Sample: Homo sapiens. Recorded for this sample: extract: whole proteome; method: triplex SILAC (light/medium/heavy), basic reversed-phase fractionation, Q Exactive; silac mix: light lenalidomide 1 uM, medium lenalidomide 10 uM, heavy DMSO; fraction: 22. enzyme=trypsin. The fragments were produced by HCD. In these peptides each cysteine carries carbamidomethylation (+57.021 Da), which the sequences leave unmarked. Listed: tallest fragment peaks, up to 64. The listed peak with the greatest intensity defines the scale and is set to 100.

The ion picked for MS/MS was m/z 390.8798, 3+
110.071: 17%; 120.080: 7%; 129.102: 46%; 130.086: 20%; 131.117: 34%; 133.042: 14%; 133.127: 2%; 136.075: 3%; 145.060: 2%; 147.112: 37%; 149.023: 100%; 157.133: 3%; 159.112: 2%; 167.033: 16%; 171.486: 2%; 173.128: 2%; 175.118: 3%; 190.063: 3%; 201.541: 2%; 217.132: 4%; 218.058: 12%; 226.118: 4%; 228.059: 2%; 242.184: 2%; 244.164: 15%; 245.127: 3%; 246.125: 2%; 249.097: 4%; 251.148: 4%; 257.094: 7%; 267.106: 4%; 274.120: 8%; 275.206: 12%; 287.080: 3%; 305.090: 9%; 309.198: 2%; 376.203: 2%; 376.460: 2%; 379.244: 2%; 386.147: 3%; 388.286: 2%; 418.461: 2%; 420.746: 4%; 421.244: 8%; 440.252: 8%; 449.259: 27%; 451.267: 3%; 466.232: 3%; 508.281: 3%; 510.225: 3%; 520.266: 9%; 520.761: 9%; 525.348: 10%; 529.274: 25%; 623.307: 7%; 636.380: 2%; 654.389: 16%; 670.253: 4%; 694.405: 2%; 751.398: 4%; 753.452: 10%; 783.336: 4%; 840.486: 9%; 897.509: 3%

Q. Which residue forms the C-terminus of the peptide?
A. Lysine, K.

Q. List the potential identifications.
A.
#1 LCGSVEHLKK 99%

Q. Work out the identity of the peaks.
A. 110.071 is imm H, 129.102 is y1-H2O, 130.086 is y1-NH3, 133.042 is imm C(cam), 147.112 is y1, 246.125 is a2, 274.120 is b2, 275.206 is y2, 287.080 is int. CGS-H2O, 305.090 is int. CGS, 379.244 is int. HLK, 388.286 is y3, 420.746 is y7^2, 440.252 is y8-H2O^2, 449.259 is y8^2, 508.281 is int. EHLK, 520.266 is y9-H2O^2, 520.761 is y9-NH3^2, 525.348 is y4, 529.274 is y9^2, 636.380 is y5-H2O, 654.389 is y5, 753.452 is y6, 783.336 is b7, 840.486 is y7, 897.509 is y8